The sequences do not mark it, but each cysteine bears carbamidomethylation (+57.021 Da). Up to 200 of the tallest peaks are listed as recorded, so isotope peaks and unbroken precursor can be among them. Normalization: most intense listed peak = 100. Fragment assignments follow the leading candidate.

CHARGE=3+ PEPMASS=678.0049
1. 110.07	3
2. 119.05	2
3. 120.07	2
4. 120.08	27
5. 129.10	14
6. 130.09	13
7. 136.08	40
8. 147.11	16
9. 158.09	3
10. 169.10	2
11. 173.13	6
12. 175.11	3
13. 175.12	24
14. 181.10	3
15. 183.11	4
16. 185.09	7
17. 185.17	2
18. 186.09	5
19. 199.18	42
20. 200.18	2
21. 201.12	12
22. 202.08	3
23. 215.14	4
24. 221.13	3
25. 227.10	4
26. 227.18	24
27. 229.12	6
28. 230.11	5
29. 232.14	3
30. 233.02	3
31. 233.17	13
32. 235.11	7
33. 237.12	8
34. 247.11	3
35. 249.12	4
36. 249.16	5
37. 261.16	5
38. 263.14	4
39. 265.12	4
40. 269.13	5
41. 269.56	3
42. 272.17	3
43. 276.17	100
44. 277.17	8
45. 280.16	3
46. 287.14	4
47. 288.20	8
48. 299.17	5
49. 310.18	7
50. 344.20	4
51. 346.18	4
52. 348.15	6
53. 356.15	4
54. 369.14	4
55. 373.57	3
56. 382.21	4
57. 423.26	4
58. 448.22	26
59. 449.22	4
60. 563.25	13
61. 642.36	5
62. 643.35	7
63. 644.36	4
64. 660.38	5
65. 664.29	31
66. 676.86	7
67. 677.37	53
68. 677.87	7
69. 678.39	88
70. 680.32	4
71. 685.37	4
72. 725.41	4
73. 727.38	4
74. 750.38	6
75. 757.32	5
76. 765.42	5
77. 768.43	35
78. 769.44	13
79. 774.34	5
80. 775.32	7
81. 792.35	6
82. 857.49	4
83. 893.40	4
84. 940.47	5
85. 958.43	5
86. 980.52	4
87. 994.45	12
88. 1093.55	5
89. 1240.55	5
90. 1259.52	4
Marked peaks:
175.12: y1 +R
276.17: y2 +T
448.22: y4 +GD
563.25: y5 +D
664.29: y6 +T
792.35: y7 +Q
893.40: y8 +T
994.45: y9 +T
227.18: b2 +IL
660.38: b6
158.09: y1-17
774.34: y7-18
775.32: y7-17
1240.55: y11-18
642.36: b6-18
199.18: a2
186.09: int(AN)
215.14: int(IT)
221.13: int(TF-28)
230.11: int(TQ)
233.17: int(FI-28)
237.12: int(TY-28)
247.11: int(TY-18)
249.12: int(TF)
261.16: int(FI)
265.12: int(TY)
269.13: int(ANT-18)
287.14: int(ANT)
299.17: int(LAN)
120.08: immonium F
136.08: immonium Y
200.18: a2 M+1
277.17: y2 M+1
449.22: y4 M+1
Candidates, best first:
1. ILANTFITYTTQTDGDTR at M+1	probable
Mods: none | Calculated mass: 2029.9956 Da | Explained intensity: 50% | Backbone bonds with an ion: 10 of 17 | Precursor neutral mass: 2030.993 Da (M+1 peak)

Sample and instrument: Biological source: Homo sapiens. The protein sample was treated with trypsin for digestion. Dissociation method: HCD.